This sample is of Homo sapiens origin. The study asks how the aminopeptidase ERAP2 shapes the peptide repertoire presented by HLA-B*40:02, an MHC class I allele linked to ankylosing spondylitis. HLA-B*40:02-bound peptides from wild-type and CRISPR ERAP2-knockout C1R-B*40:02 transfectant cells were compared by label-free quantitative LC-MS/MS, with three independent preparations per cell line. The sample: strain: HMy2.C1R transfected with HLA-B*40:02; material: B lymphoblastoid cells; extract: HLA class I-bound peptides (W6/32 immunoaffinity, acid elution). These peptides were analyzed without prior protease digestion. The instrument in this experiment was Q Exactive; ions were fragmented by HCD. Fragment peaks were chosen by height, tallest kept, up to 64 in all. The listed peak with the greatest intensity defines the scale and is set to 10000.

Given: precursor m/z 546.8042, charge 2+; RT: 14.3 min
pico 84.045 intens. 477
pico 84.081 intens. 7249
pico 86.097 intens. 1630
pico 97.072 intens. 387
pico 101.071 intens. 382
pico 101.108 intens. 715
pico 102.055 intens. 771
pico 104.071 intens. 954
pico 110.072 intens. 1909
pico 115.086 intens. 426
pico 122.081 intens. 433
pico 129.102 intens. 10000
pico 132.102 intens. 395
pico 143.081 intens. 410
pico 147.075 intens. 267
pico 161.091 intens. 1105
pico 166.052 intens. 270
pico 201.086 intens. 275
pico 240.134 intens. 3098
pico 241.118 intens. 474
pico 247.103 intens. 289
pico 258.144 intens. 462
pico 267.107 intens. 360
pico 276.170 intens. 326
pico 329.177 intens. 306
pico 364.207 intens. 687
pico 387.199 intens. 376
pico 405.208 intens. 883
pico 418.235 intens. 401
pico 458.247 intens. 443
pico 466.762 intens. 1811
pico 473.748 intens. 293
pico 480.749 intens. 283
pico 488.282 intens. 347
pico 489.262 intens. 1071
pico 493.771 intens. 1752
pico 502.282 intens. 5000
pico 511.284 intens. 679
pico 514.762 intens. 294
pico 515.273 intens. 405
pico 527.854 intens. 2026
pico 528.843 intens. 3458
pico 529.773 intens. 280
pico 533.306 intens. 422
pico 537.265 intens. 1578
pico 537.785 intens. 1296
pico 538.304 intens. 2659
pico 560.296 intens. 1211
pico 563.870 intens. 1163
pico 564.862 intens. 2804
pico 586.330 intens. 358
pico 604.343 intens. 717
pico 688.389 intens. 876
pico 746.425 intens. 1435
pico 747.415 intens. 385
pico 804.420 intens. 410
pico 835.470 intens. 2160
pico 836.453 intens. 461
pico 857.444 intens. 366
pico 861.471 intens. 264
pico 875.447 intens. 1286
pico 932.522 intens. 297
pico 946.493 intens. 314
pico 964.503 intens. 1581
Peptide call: KEFKAKEAAA
Confidence in the match: almost certain
Modifications: none | Chemical formula: C49H81N13O15 | Monoisotopic mass: 1091.5975 Da | Mass error: -3.3 ppm | Explained intensity: 46% | Cleavages seen: 8 of 9 | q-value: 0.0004 | From protein: V-type proton ATPase subunit G 1 (ATP6V1G1, O75348) | Position in protein: 53-62 | Taxon: Homo sapiens | Observed mass: 1091.594 Da
Fragment assignments:
  84.081 Imm-K-NH3
  502.282 b9 2+
  240.134 b2-H2O
  835.470 y8
  466.762 b8 2+
  493.771 b9-NH3 2+
  964.503 y9
  560.296 y6
  161.091 y2
  489.262 y5
  405.208 b3
  688.389 y7
  102.055 Imm-E
  604.343 b5
  101.108 a1
  84.045 Imm-E-H2O
  241.118 b2-NH3
  258.144 b2
  458.247 b8-NH3 2+
  533.306 b4
  143.081 y2-H2O
  418.235 y8 2+
  387.199 b3-H2O
  586.330 b5-H2O
  946.493 y9-H2O
  932.522 b8
  473.748 y9-H2O 2+
  861.471 b7